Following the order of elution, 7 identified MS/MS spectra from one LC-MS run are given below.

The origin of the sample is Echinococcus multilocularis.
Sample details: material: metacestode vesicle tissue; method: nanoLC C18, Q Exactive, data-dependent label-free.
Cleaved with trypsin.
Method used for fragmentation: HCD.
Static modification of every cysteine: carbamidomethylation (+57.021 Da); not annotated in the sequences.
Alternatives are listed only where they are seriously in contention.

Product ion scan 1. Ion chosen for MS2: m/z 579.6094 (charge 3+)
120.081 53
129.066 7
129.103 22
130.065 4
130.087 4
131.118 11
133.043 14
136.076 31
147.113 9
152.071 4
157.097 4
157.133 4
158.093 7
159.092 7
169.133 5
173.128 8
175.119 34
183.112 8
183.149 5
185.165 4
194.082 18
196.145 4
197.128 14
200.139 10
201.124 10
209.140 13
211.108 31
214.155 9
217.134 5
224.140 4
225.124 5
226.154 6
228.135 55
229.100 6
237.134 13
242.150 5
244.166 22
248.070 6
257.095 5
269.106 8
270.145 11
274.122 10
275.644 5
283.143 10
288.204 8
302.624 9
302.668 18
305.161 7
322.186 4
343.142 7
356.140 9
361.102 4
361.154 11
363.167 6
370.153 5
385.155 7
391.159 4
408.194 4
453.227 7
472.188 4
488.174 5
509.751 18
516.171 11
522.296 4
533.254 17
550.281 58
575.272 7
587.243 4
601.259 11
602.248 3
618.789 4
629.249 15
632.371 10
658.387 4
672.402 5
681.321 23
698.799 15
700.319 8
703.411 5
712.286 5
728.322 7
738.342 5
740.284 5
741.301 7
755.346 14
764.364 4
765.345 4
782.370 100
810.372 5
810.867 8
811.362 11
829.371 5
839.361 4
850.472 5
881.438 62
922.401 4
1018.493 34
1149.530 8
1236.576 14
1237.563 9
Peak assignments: imm F 120.081 | imm C(cam) 133.043 | y1-NH3 158.093 | VT-CO internal 173.128 | y1 175.119 | VT-H2O internal 183.112 | a2 200.139 | VT internal 201.124 | HV-CO internal 209.140 | b2-NH3 211.108 | QL-CO internal 214.155 | b2 228.135 | MP internal 229.100 | HV internal 237.134 | QL internal 242.150 | CS internal 248.070 | MH internal 269.106 | LC internal 274.122 | y4^2 275.644 | y2-NH3 305.161 | y2 322.186 | LCS-H2O internal 343.142 | SMH internal 356.140 | LCS internal 361.154 | y3 453.227 | y8^2 509.751 | CSMH internal 516.171 | y4-NH3 533.254 | y4 550.281 | y9^2 575.272 | y10^2 618.789 | y5 681.321 | y11^2 698.799 | y12^2 755.346 | y6-H2O 764.364 | y6-NH3 765.345 | y6 782.370 | y13-H2O^2 810.372 | y13-NH3^2 810.867 | y13-NH3^2 13C 811.362 | b7-NH3 839.361 | y7 881.438 | y8 1018.493 | y9 1149.530 | y10 1236.576
Hits:
- VQLCSMHVTMPMFR	0.99
Explained intensity: 65%
From protein: Estrogen regulated protein EP45 (serpin3Emu, A0A068YBJ6)
Protein's organism: Echinococcus multilocularis
Stretches of unproven order: V1-Q2

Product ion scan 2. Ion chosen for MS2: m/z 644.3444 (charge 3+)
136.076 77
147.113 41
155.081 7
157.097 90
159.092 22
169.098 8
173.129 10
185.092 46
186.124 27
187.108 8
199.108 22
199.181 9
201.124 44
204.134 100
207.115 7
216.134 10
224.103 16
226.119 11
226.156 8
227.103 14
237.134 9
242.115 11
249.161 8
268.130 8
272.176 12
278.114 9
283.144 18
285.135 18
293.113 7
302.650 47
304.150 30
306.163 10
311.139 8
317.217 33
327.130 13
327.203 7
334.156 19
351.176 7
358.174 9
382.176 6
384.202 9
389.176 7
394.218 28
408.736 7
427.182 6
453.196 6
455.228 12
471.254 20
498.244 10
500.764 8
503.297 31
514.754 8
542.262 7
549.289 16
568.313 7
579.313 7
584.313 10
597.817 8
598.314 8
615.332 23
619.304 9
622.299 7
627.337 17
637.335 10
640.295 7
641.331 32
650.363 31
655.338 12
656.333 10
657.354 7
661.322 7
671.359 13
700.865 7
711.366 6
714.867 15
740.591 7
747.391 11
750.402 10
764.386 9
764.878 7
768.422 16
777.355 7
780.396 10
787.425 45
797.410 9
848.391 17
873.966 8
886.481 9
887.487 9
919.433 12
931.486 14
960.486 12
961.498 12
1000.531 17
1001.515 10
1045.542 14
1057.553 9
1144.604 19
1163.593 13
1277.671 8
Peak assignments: imm Y 136.076 | y1 147.113 | PG internal 155.081 | a2 157.097 | imm W 159.092 | b2 185.092 | y2-H2O 186.124 | y2-NH3 187.108 | y2 204.134 | b3-H2O 224.103 | VH internal 237.134 | b3 242.115 | YN internal 278.114 | HF internal 285.135 | y3 317.217 | PGGD internal 327.130 | FW internal 334.156 | NVH internal 351.176 | GGDK internal 358.174 | VHF internal 384.202 | y6^2 394.218 | PGGDK internal 455.228 | NVHF internal 498.244 | y8^2 500.764 | y4 503.297 | b10-NH3^2 514.754 | b6 542.262 | y16^3 615.332 | b7-H2O 637.335 | b12^2 641.331 | y5 650.363 | b7 655.338 | b13^2 714.867 | b8-H2O 750.402 | b8 768.422 | y6 787.425 | y15^2 873.966 | y7 886.481 | y7 13C 887.487 | b9 931.486 | y8 1000.531 | b10 1045.542 | b11 1144.604 | y9 1163.593
Hits:
- SPGGDKLLYNVHFWIGK	0.99
Explained intensity: 60%
Stretches of unproven order: G4-K6

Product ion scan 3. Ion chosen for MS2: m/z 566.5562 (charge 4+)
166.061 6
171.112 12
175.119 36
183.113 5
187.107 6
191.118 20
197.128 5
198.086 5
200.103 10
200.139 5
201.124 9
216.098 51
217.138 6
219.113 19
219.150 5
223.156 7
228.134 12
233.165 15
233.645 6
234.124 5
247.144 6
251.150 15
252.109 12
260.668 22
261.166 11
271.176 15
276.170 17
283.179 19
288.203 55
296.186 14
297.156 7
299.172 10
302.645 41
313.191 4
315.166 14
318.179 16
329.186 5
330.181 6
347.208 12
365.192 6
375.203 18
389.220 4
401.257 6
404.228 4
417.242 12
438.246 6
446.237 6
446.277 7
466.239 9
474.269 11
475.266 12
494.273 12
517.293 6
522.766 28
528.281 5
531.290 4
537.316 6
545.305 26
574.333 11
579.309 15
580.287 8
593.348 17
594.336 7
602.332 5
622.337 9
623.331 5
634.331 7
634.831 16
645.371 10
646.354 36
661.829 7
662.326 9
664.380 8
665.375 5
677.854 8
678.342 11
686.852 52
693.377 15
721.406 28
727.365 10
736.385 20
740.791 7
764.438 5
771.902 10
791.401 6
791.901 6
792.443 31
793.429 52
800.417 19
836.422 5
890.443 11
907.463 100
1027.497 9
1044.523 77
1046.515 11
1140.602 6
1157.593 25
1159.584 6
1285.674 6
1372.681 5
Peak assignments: VA internal 171.112 | y1 175.119 | VS internal 187.107 | AF-CO internal 191.118 | SQ-H2O internal 198.086 | AGA internal 200.103 | KA internal 200.139 | SQ internal 216.098 | AF internal 219.113 | FV-CO internal 219.150 | LH-CO internal 223.156 | VAG internal 228.134 | FV internal 247.144 | LH internal 251.150 | HN internal 252.109 | y2-NH3 271.176 | b2 276.170 | y2 288.203 | VAGA internal 299.172 | y5-NH3^2 315.166 | AFV internal 318.179 | b3-NH3 330.181 | b3 347.208 | LHN internal 365.192 | FVAG internal 375.203 | AFVA internal 389.220 | y3 417.242 | KAFV internal 446.277 | SQLH internal 466.239 | b4 494.273 | y8^2 522.766 | y4-NH3 528.281 | y4 545.305 | y9^2 579.309 | b5 593.348 | y10-H2O^2 634.331 | y10-NH3^2 634.831 | y5 646.354 | b6 664.380 | y11-H2O^2 677.854 | y11-NH3^2 678.342 | y11^2 686.852 | b7 721.406 | y12^2 736.385 | y13^2 771.902 | y14-H2O^2 791.401 | y14-NH3^2 791.901 | b8 792.443 | y6 793.429 | y14^2 800.417 | y7-NH3 890.443 | y7 907.463 | y8-NH3 1027.497 | y8 1044.523 | y9 1157.593 | y10 1285.674 | y11 1372.681
Hits:
- FKAFVAGAVSQLHNFTQELR	0.99
Explained intensity: 74%
From protein: Sj ts4 protein (EmuJ_000393000, A0A068XWY5)
Protein's organism: Echinococcus multilocularis
Stretches of unproven order: F1-K2

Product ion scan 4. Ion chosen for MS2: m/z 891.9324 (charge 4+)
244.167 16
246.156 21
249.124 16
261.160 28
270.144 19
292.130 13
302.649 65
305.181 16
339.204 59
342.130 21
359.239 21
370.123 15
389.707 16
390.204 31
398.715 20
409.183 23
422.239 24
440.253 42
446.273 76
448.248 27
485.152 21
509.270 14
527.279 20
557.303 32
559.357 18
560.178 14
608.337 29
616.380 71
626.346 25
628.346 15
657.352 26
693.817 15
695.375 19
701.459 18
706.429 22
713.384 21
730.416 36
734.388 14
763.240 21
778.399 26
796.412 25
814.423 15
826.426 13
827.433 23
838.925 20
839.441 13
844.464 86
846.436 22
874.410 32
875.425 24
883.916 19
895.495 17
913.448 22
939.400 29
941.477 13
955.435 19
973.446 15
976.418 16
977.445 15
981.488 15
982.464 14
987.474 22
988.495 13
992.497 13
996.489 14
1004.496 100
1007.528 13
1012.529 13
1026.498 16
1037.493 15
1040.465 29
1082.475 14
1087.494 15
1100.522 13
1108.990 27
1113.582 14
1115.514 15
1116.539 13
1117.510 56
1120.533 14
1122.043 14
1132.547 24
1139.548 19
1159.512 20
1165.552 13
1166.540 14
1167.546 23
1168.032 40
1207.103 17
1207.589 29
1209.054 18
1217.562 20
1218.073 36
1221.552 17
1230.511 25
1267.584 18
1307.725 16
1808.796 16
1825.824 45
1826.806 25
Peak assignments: y2 246.156 | PQL internal 339.204 | y3 359.239 | PSSH internal 409.183 | PQLT internal 440.253 | y4 446.273 | PQLTS internal 527.279 | b5 557.303 | y5 559.357 | y6 616.380 | y7-NH3 713.384 | y7 730.416 | b8-NH3 827.433 | b8 844.464 | y17-NH3^2 973.446 | y9-NH3 987.474 | y9 1004.496 | y20-NH3^2 1108.990 | b11-H2O 1113.582 | y10-NH3 1115.514 | y20^2 1117.510 | y10 1132.547 | y21-NH3^2 1159.512 | y21^2 1168.032 | y22-NH3^2 1209.054 | y22^2 1217.562 | y22^2 13C 1218.073 | y16-NH3 1808.796 | y16 1825.824
Hits:
- AFPQLTSVSTVVTPSSHPNFGDYQCNNGLSLAR	0.90
Explained intensity: 43%
From protein: arginine--tRNA ligase (EmuJ_000348100, A0A068XVN0)
Protein's organism: Echinococcus multilocularis
Stretches of unproven order: A1-L5, T6-V8, S9-V11, P14-H17, P18-Y23, C25-N26, A32-R33

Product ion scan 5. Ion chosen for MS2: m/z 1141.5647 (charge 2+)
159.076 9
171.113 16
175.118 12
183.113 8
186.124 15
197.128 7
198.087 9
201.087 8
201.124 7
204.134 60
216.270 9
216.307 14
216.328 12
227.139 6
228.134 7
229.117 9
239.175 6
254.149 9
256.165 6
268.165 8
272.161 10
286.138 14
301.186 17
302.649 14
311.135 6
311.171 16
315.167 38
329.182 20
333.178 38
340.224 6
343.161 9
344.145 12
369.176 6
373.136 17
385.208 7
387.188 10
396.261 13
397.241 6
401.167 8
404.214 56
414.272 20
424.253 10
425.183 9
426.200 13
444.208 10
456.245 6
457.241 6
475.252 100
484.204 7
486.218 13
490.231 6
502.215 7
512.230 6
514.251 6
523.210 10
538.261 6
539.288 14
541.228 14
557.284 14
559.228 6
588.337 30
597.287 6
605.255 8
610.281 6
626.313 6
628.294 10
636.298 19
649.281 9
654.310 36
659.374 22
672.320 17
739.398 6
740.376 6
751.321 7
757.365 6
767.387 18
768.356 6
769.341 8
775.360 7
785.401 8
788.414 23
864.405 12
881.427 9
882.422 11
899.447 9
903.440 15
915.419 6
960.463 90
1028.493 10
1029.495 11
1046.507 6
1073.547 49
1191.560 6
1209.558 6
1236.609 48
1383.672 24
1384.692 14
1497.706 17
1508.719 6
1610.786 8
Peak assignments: GT internal 159.076 | b2 171.113 | y2-H2O 186.124 | EA internal 201.087 | LD-CO internal 201.124 | y2 204.134 | LN internal 228.134 | LD internal 229.117 | b3-H2O 254.149 | AIA internal 256.165 | b3 272.161 | GLD internal 286.138 | a4 301.186 | b4-H2O 311.171 | y3-H2O 315.167 | b4 329.182 | y3 333.178 | DLN internal 343.161 | LDD internal 344.145 | GDEA internal 373.136 | EAIA internal 385.208 | y4-NH3 387.188 | GLDD internal 401.167 | y4 404.214 | b5-H2O 424.253 | NFY internal 425.183 | y5-H2O 457.241 | y5 475.252 | DLNF internal 490.231 | b6-H2O 539.288 | y6 588.337 | b7-H2O 654.310 | y7 659.374 | b7 672.320 | b8-H2O 767.387 | b8 785.401 | y8 788.414 | b9-H2O 881.427 | b9-NH3 882.422 | b9 899.447 | y9 903.440 | y10 960.463 | b10-H2O 1028.493 | b10-NH3 1029.495 | b10 1046.507 | y11 1073.547 | b11-H2O 1191.560 | y12 1236.609 | y13 1383.672 | y14 1497.706
Hits:
- LGTGLDDLNFYIGDEAIAAEGK	0.98
Explained intensity: 70%
From protein: Actin protein 3B (EmuJ_000292600, A0A068XZE9)
Protein's organism: Echinococcus multilocularis
Stretches of unproven order: L1-G2, L5-D7, G21-K22

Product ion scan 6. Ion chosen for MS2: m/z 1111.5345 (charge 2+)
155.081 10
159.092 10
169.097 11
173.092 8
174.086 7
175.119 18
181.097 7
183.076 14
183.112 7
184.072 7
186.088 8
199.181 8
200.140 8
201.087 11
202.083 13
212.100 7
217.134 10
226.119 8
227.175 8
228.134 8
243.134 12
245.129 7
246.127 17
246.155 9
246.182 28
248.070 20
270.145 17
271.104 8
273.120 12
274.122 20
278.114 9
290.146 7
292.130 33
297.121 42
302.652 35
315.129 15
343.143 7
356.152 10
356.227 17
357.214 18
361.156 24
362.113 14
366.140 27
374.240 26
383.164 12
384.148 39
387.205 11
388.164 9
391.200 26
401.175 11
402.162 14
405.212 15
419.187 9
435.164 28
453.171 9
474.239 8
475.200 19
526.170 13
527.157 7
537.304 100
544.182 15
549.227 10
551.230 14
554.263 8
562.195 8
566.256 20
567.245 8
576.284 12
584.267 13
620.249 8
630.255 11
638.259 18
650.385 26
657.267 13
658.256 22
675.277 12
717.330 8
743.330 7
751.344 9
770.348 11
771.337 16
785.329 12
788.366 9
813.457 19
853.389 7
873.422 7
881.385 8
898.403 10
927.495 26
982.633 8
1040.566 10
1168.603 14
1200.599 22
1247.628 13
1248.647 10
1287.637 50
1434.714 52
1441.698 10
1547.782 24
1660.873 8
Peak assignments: a2 173.092 | NS-CO internal 174.086 | b2-H2O 183.076 | NS-H2O internal 184.072 | AN internal 186.088 | LL-CO internal 199.181 | IN-CO internal 200.140 | b2 201.087 | NS internal 202.083 | LL internal 227.175 | IN internal 228.134 | CL-CO internal 246.127 | y2 246.182 | SC internal 248.070 | ANS internal 273.120 | CL internal 274.122 | NY internal 278.114 | YQ internal 292.130 | b3-H2O 297.121 | b3 315.129 | SCL-H2O internal 343.143 | y3-H2O 356.227 | y3-NH3 357.214 | SCL internal 361.156 | NSC internal 362.113 | y3 374.240 | b4-H2O 384.148 | CLL internal 387.205 | CIN internal 388.164 | INY internal 391.200 | b4 402.162 | IYQ internal 405.212 | SCLL internal 474.239 | NSCL internal 475.200 | y4 537.304 | b5-H2O 544.182 | CINY internal 551.230 | NYIY internal 554.263 | b5 562.195 | y5 650.385 | b6-H2O 657.267 | b6-NH3 658.256 | b6 675.277 | b7-H2O 770.348 | b7-NH3 771.337 | b7 788.366 | y6 813.457 | y7 927.495 | y8 1040.566 | y9 1200.599 | y10 1287.637 | y11 1434.714 | y12 1547.782 | y13 1660.873
Hits:
- EANSCLLFSCINYIYQVK	0.99
Explained intensity: 65%
From protein: Serine/threonine-protein phosphatase 2A activator (EmuJ_000242700, A0A087W1U2)
Protein's organism: Echinococcus multilocularis
Stretches of unproven order: E1-A2, V17-K18

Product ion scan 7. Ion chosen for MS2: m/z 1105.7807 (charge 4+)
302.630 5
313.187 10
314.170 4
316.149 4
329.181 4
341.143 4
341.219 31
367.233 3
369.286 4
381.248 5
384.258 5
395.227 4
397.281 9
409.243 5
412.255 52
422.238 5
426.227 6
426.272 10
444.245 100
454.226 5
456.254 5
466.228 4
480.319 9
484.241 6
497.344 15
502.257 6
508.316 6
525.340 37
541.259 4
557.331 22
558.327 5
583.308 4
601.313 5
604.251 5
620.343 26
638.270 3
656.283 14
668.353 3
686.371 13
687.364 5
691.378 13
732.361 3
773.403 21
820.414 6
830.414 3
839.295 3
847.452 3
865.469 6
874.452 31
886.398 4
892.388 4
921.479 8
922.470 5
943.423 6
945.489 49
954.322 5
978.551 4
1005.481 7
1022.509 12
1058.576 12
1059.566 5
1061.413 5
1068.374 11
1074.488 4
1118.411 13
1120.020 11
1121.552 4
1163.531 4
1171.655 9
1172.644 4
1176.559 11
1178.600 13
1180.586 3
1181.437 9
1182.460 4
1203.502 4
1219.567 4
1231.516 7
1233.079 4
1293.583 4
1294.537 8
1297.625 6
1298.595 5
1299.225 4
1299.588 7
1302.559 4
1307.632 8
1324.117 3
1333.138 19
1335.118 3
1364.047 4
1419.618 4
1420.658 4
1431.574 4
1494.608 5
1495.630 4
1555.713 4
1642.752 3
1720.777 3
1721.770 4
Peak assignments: QIA internal 313.187 | IAE internal 314.170 | LSD internal 316.149 | y3-H2O 329.181 | PADG internal 341.143 | b3 341.219 | a4 384.258 | b4-NH3 395.227 | b4 412.255 | QIAL internal 426.272 | y4 444.245 | a5 497.344 | b5-NH3 508.316 | b5 525.340 | PADGLS internal 541.259 | y5 557.331 | y6-H2O 668.353 | y6 686.371 | y7 773.403 | b9 865.469 | y8 874.452 | y9 945.489 | b10 978.551 | y17^2 1005.481 | y10 1058.576 | y19^2 1120.020 | y11 1171.655 | y20^2 1176.559 | y22^2 1297.625 | y23-H2O^2 1324.117 | y23^2 1333.138 | b16 1642.752 | y30^2 1721.770
Hits:
- VQIALPADGLSDMCNGIAELINDYCRDEDLIATSELPEAK	0.99
Explained intensity: 57%
From protein: PUR alpha protein (EmuJ_000780600, A0A068YD29)
Protein's organism: Echinococcus multilocularis
Stretches of unproven order: V1-I3, P6-G9, S11-G16, E19-L20, N22-D23, Y24-D29, P37-K40